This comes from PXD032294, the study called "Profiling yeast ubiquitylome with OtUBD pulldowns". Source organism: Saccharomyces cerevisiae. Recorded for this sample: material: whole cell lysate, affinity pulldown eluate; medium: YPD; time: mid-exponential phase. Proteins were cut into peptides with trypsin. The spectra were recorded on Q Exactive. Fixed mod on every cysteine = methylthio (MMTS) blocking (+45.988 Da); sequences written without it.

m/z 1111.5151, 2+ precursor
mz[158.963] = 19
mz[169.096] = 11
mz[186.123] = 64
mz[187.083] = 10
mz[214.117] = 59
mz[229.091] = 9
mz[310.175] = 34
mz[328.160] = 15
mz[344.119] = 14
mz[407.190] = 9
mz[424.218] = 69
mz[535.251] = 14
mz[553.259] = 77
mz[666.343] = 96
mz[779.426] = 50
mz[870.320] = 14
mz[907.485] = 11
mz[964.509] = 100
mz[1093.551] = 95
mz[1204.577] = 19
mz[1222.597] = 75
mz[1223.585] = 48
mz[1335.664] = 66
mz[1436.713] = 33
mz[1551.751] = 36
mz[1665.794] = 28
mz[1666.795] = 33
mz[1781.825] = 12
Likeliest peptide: NVNNDNDTLEEGQILENYK
Estimated probability: 0.99
Molecular formula: C92H144N26O38
Calculated monoisotopic mass: 2221.0135 Da
Precursor error: +1.0 ppm
Share of listed intensity explained: 91%
Bond coverage: 15 of 18
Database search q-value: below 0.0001
From protein: Glutamate synthase [NADH] (GLT1, Q12680)
Protein's organism: Saccharomyces cerevisiae
Order not fixed by the main ion series: N1-V2, N4-D5, Y18-K19
Peak labels: 186.123 a(2) | 214.117 b(2) | 229.091 NN internal | 310.175 y(2) | 328.160 b(3) | 344.119 NND internal | 407.190 y(3)-NH3 | 424.218 y(3) | 535.251 y(4)-H2O | 553.259 y(4) | 666.343 y(5) | 779.426 y(6) | 870.320 b(8)-NH3 | 907.485 y(7) | 964.509 y(8) | 1093.551 y(9) | 1204.577 y(10)-H2O | 1222.597 y(10) | 1335.664 y(11) | 1436.713 y(12) | 1551.751 y(13) | 1665.794 y(14) | 1666.795 y(14) isotope